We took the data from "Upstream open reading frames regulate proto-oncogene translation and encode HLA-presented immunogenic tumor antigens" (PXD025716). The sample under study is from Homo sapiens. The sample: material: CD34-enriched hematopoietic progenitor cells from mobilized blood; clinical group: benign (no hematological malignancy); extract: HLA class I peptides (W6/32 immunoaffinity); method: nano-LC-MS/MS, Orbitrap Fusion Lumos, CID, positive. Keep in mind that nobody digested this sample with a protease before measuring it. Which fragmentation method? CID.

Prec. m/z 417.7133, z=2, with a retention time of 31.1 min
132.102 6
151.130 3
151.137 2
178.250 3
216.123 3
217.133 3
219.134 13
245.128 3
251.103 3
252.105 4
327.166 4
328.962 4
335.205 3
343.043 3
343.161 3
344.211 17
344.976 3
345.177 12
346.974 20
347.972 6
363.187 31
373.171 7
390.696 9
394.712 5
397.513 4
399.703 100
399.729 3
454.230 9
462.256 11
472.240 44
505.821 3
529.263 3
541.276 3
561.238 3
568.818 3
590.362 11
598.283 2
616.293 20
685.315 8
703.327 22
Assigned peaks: 132.102 (y1+); 219.134 (y2+); 363.187 (y4+); 462.256 (y5+); 373.171 (b4+); 472.240 (b5+); 529.263 (b6+); 616.293 (b7+); 703.327 (b8+); 345.177 (y4-H2O+); 454.230 (b5-H2O+); 598.283 (b7-H2O+); 685.315 (b8-H2O+)
Peptide call: SPSTVGSSL 0.95
Mods: none
Molecular formula: C34H59N9O15
Calculated mass: 833.4131 Da
Error: -1.2 ppm
Bonds covered: 5 of 8
Protein's organism: Homo sapiens